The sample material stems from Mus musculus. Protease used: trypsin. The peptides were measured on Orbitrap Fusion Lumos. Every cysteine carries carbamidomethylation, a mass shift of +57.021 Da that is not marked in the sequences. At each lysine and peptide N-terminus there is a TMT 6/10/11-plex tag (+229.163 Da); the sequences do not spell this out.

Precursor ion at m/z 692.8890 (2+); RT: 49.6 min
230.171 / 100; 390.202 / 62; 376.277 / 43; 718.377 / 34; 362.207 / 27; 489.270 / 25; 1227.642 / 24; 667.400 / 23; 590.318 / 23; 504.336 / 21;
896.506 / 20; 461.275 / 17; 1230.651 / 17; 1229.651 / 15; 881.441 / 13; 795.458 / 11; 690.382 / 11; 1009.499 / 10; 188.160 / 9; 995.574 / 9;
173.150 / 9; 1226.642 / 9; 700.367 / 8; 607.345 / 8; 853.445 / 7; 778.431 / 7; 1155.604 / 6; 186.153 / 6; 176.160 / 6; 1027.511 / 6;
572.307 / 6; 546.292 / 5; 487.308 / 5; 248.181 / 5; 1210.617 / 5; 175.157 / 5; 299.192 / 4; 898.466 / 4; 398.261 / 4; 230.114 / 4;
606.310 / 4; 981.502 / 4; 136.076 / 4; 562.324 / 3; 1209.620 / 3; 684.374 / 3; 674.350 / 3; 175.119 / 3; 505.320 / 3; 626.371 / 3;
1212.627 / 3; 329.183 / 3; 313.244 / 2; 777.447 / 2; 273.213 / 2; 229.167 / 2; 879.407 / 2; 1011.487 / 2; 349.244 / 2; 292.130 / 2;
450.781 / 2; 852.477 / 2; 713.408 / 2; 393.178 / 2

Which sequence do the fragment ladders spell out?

Precursor m/z 692.8890, charge 2+, neutral mass 1383.763 Da.

y series, C-terminal residue first, counted from water plus a proton (19.018):
y1 376.277: +357.259 = K(+229.16)
y2 504.336: +128.059 = Q
y3 667.400: +163.064 = Y
y4 795.458: +128.058 = Q
y5 896.506: +101.048 = T
y6 995.574: +99.068 = V
MH+ exceeds the last y ion by 389.20, corresponding to C(+57.02) with the terminal +229.16

b-ion ladder, read starting at the N-terminus, from a single proton (1.007):
b1 390.202: +389.195 = C(+57.02) with the terminal +229.16
b2 489.270: +99.068 = V
b3 590.318: +101.048 = T
b4 718.377: +128.059 = Q
b5 881.441: +163.064 = Y
b6 1009.499: +128.058 = Q
From the last b ion up to MH+ less water: 357.26 = K(+229.16)

The peptide comes out as CVTQYQK, calculated mass 1383.759 Da.

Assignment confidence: 0.99
Annotation:
376.277,y1
504.336,y2
667.400,y3
795.458,y4
896.506,y5
995.574,y6
390.202,b1
489.270,b2
590.318,b3
718.377,b4
881.441,b5
1009.499,b6
487.308,y2-NH3
777.447,y4-H2O
778.431,y4-NH3
572.307,b3-H2O
700.367,b4-H2O
362.207,a1
461.275,a2
562.324,a3
690.382,a4
853.445,a5
981.502,a6
684.374,precursor-NH3 2+
230.114,int. TQ
292.130,int. QY
329.183,int. VTQ
393.178,int. TQY
136.076,immonium Y
230.171,whole tag